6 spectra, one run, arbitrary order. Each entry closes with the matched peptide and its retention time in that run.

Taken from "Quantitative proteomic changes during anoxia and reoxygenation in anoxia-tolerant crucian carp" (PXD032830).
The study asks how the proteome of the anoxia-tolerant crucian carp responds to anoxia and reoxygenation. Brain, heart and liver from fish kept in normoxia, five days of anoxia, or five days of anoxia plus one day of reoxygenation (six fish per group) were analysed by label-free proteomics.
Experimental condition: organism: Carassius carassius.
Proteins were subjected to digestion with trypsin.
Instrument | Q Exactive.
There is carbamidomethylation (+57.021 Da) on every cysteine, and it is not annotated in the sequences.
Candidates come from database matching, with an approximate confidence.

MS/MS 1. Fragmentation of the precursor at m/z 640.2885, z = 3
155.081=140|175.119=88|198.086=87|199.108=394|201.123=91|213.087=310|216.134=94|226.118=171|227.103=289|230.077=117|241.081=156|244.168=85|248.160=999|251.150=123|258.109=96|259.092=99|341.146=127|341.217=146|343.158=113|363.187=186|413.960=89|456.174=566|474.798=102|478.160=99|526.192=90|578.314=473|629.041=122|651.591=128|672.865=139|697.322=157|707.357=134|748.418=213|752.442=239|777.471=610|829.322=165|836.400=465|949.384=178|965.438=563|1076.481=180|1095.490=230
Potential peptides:
- AGPENDLQEEEESKDTK	0.99
Identified fragments:
155.081=140 ?|175.119=88 ?|198.086=87 ?|199.108=394 ?|201.123=91 ?|213.087=310 ?|216.134=94 ?|226.118=171 b3|227.103=289 ?|230.077=117 ?|241.081=156 ?|244.168=85 ?|248.160=999 y2|251.150=123 ?|258.109=96 ?|259.092=99 ?|341.146=127 internal PEN|341.217=146 ?|343.158=113 internal NDL|363.187=186 y3|413.960=89 ?|456.174=566 internal PEND|474.798=102 ?|478.160=99 ?|526.192=90 ?|578.314=473 y5|629.041=122 ?|651.591=128 ?|672.865=139 ?|697.322=157 ?|707.357=134 y6|748.418=213 ?|752.442=239 ?|777.471=610 ?|829.322=165 ?|836.400=465 y7|949.384=178 ?|965.438=563 y8|1076.481=180 y9-H2O|1095.490=230 ?
RT (min): 19.0

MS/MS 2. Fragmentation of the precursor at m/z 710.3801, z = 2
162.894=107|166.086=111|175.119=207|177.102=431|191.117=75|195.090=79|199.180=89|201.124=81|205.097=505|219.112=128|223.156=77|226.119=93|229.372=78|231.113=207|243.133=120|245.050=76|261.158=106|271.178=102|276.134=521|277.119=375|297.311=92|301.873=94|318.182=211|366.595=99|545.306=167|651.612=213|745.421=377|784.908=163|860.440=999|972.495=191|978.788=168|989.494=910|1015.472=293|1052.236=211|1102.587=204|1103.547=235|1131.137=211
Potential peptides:
- GFLLEDTVEQLR	0.99
Identified fragments:
162.894=107 ?|166.086=111 ?|175.119=207 y1|177.102=431 a2|191.117=75 ?|195.090=79 ?|199.180=89 ?|201.124=81 internal TV|205.097=505 b2|219.112=128 ?|223.156=77 ?|226.119=93 ?|229.372=78 ?|231.113=207 ?|243.133=120 internal LE|245.050=76 ?|261.158=106 internal FL|271.178=102 y2-NH3|276.134=521 ?|277.119=375 ?|297.311=92 ?|301.873=94 ?|318.182=211 b3|366.595=99 ?|545.306=167 y4|651.612=213 ?|745.421=377 y6|784.908=163 ?|860.440=999 y7|972.495=191 ?|978.788=168 ?|989.494=910 y8|1015.472=293 ?|1052.236=211 ?|1102.587=204 y9|1103.547=235 ?|1131.137=211 ?
RT (min): 112.5

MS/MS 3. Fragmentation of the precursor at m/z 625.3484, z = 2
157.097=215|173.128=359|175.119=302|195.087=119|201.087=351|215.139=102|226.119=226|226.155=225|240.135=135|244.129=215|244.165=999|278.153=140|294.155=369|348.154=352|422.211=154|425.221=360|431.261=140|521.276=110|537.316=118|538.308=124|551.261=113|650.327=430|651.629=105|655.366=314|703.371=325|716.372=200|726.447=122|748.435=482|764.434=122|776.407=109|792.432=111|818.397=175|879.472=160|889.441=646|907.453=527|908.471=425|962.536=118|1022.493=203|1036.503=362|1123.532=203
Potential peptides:
- VGSLENIGHVPK	0.99
Identified fragments:
157.097=215 b2|173.128=359 ?|175.119=302 ?|195.087=119 ?|201.087=351 ?|215.139=102 ?|226.119=226 b3-H2O|226.155=225 y2-H2O|240.135=135 ?|244.129=215 b3|244.165=999 y2|278.153=140 ?|294.155=369 internal GHV|348.154=352 ?|422.211=154 internal NIGH|425.221=360 ?|431.261=140 ?|521.276=110 ?|537.316=118 y5|538.308=124 y10-H2O^2|551.261=113 ?|650.327=430 ?|651.629=105 ?|655.366=314 ?|703.371=325 ?|716.372=200 ?|726.447=122 ?|748.435=482 ?|764.434=122 y7|776.407=109 ?|792.432=111 ?|818.397=175 ?|879.472=160 a9|889.441=646 b9-H2O|907.453=527 b9|908.471=425 ?|962.536=118 ?|1022.493=203 ?|1036.503=362 ?|1123.532=203 ?
RT (min): 31.2

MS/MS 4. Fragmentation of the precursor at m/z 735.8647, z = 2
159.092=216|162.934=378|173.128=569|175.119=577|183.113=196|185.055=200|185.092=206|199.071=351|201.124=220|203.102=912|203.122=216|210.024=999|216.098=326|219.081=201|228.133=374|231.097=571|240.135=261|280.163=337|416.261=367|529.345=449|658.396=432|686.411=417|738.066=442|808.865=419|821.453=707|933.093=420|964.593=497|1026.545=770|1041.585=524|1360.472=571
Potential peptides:
- TENTGFYELQIR	0.99
Identified fragments:
159.092=216 ?|162.934=378 ?|173.128=569 ?|175.119=577 y1|183.113=196 ?|185.055=200 ?|185.092=206 ?|199.071=351 ?|201.124=220 ?|203.102=912 a2|203.122=216 ?|210.024=999 ?|216.098=326 ?|219.081=201 ?|228.133=374 ?|231.097=571 b2|240.135=261 ?|280.163=337 ?|416.261=367 y3|529.345=449 y4|658.396=432 y5|686.411=417 ?|738.066=442 ?|808.865=419 ?|821.453=707 y6|933.093=420 ?|964.593=497 ?|1026.545=770 ?|1041.585=524 ?|1360.472=571 ?
RT (min): 80.2

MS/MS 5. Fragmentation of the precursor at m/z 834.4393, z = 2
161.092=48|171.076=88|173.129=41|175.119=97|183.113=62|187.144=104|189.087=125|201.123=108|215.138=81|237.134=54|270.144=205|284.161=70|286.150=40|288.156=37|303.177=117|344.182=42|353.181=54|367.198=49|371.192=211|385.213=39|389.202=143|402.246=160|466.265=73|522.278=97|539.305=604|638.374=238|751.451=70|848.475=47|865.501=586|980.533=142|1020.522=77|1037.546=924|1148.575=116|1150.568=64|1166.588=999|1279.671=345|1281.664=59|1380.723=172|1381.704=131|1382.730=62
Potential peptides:
- STVTLEGDNLVHVQR	0.99
Identified fragments:
161.092=48 a2|171.076=88 b2-H2O|173.129=41 internal TV-CO|175.119=97 y1|183.113=62 internal TV-H2O|187.144=104 internal TL-CO|189.087=125 b2|201.123=108 internal TV|215.138=81 internal TL|237.134=54 internal VH|270.144=205 b3-H2O|284.161=70 ?|286.150=40 y2-NH3|288.156=37 b3|303.177=117 y2|344.182=42 internal TLE|353.181=54 ?|367.198=49 ?|371.192=211 b4-H2O|385.213=39 ?|389.202=143 b4|402.246=160 y3|466.265=73 ?|522.278=97 y4-NH3|539.305=604 y4|638.374=238 y5|751.451=70 y6|848.475=47 y7-NH3|865.501=586 y7|980.533=142 y8|1020.522=77 y9-NH3|1037.546=924 y9|1148.575=116 y10-H2O|1150.568=64 ?|1166.588=999 y10|1279.671=345 y11|1281.664=59 ?|1380.723=172 y12|1381.704=131 ?|1382.730=62 ?
RT (min): 50.0

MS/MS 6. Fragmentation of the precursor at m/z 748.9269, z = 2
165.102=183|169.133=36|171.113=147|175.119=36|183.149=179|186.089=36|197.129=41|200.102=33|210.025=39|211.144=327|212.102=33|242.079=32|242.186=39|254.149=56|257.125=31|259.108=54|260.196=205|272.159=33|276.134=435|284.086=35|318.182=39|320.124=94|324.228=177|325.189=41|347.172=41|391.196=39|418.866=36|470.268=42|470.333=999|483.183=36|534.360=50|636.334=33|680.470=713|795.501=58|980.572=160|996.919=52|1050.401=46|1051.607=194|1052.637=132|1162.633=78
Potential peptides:
- AVFQAGQDPLPILK	0.99
Identified fragments:
165.102=183 ?|169.133=36 ?|171.113=147 b2|175.119=36 ?|183.149=179 internal PL-CO|186.089=36 ?|197.129=41 ?|200.102=33 internal QA|210.025=39 ?|211.144=327 internal PL|212.102=33 ?|242.079=32 ?|242.186=39 y2-H2O|254.149=56 ?|257.125=31 internal QAG|259.108=54 ?|260.196=205 y2|272.159=33 ?|276.134=435 internal FQ|284.086=35 ?|318.182=39 b3|320.124=94 ?|324.228=177 internal LPI|325.189=41 ?|347.172=41 internal FQA|391.196=39 ?|418.866=36 ?|470.268=42 ?|470.333=999 y4|483.183=36 ?|534.360=50 ?|636.334=33 ?|680.470=713 y6|795.501=58 y7|980.572=160 y9|996.919=52 ?|1050.401=46 ?|1051.607=194 y10|1052.637=132 ?|1162.633=78 y11-NH3
RT (min): 101.1